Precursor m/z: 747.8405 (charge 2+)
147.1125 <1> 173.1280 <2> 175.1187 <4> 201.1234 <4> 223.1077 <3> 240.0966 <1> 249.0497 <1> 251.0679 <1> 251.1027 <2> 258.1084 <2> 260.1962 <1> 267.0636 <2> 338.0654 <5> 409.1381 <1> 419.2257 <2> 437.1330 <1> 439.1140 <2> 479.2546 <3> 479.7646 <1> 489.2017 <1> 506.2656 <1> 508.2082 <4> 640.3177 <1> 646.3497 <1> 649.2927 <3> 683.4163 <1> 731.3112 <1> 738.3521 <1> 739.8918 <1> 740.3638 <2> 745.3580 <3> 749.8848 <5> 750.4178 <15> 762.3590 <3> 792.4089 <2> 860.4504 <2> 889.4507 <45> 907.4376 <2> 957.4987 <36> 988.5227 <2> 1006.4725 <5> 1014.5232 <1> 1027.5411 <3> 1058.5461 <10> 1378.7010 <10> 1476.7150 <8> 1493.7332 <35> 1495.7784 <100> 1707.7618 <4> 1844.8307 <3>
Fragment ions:
147.11 y1 +K
419.23 y4 +SGQ
646.35 y6 +NI
860.45 y8 +DV
957.50 y9 +P
479.25 y9++
1058.55 y10 +T
338.07 b3 +GC[+47.9847]E
437.13 b4 +V
409.14 a4
First choice: GC[+47.9847]EVTPDVNISGQK (prob. 85%); else something else (prob. 15%)
Calculated mass: 1493.6668 Da
Precursor error: -0.2 ppm
Intensity explained: 18%
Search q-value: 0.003
Protein: Fermitin family homolog 2 (FERMT2, Q96AC1)
Protein's organism: Homo sapiens
Residues the ladder does not order: G1-E3, D7-V8, N9-I10, S11-Q13

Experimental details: Taxonomy: Homo sapiens. Conditions of this sample: material: kidney glomeruli (laser-microdissected, FFPE biopsy); clinical group: primary focal segmental glomerulosclerosis. Enzymatic digestion was performed using trypsin. Instrument for these spectra: Q Exactive.